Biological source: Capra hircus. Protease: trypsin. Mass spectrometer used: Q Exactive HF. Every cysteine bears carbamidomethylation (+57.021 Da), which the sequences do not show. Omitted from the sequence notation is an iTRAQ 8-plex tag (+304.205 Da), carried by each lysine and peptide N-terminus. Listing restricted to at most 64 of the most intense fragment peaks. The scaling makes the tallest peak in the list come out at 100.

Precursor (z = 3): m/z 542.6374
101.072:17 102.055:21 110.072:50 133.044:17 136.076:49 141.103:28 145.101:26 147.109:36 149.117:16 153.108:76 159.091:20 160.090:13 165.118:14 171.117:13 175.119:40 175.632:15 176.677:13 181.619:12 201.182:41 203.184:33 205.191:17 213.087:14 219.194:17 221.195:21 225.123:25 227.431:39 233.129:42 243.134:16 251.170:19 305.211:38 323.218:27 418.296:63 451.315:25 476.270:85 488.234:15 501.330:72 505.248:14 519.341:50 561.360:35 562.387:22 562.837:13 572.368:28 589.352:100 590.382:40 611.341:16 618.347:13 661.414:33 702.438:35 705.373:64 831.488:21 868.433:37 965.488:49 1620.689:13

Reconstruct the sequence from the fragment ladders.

At charge 3+, a precursor m/z of 542.6374 gives a neutral mass of 1624.890 Da.

Stepping through the y ions from the C-terminus, beginning from water plus a proton (19.018):
y1 175.119: +156.101 = R
y? 505.248: +330.129 = a stretch of undetermined residues
y? 618.347: +113.099 = L/I
y? 705.373: +87.026 = S
y? 868.433: +163.060 = Y
y? 965.488: +97.055 = P
Gap from the last y ion to MH+: 660.41 = a stretch of undetermined residues

b-ion series, N-terminus onward, starting at 1.007 (a proton):
b1 418.296: +417.289 = L/I with the terminal +304.21
b2 519.341: +101.045 = T
b3 590.382: +71.041 = A
b4 661.414: +71.032 = A

From these steps alone: LTAAPYSL[330.129 Da]R. I and L are not distinguished.

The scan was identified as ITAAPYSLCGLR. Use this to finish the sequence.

330.129 = C[Carbamidomethyl]GL (calculated 330.136)
Calculated mass 1624.891 Da; observed 1624.890 Da.

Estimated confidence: 99%
Annotated peaks: 133.04 [immonium C(cam)], 136.08 [immonium Y], 175.12 [y(1)], 305.21 [cleaved tag], 418.30 [b(1)], 488.23 [y(4)-NH3], 501.33 [b(2)-H2O], 505.25 [y(4)], 519.34 [b(2)], 562.39 [a(3)], 572.37 [b(3)-H2O], 590.38 [b(3)], 618.35 [y(5)], 661.41 [b(4)], 705.37 [y(6)], 868.43 [y(7)], 965.49 [y(8)]